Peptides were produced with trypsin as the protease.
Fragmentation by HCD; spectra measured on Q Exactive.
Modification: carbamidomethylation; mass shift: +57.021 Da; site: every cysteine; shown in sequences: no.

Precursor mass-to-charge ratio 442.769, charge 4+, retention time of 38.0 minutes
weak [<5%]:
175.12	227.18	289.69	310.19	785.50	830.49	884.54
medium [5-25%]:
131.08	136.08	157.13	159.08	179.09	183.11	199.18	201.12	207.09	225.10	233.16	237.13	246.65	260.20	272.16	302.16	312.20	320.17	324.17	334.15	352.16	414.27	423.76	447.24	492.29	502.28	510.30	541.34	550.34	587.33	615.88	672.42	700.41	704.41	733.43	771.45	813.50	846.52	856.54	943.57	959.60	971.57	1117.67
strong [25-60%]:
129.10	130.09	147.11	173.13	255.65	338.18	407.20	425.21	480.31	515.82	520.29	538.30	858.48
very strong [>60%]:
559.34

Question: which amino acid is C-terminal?
K = lysine.

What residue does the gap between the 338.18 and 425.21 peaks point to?
gap=87.03; residue=serine (S); residue mass=87.03

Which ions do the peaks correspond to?
m/z 147.11: y1
m/z 260.20: y2
m/z 414.27: y4
m/z 733.43: y6
m/z 846.52: y7
m/z 423.76: y7 2+
m/z 959.60: y8
m/z 480.31: y8 2+
m/z 515.82: y9 2+
m/z 1117.67: y10
m/z 559.34: y10 2+
m/z 615.88: y11 2+
m/z 672.42: y12 2+
m/z 201.12: b2
m/z 338.18: b3
m/z 425.21: b4
m/z 538.30: b5
m/z 129.10: y1-H2O
m/z 130.09: y1-NH3
m/z 550.34: y10-H2O 2+
m/z 183.11: b2-H2O
m/z 320.17: b3-H2O
m/z 407.20: b4-H2O
m/z 520.29: b5-H2O
m/z 173.13: a2
m/z 310.19: a3
m/z 510.30: a5
m/z 131.08: internal-SA-CO
m/z 159.08: internal-SA
m/z 199.18: internal-LI-CO
m/z 207.09: internal-HS-H2O
m/z 225.10: internal-HS
m/z 227.18: internal-LI
m/z 237.13: internal-VH
m/z 272.16: internal-ISA
m/z 324.17: internal-VHS
m/z 136.08: imm Y

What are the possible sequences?
TVHSLISALIRYPGIK
Confidence: 99%
Other candidates: none found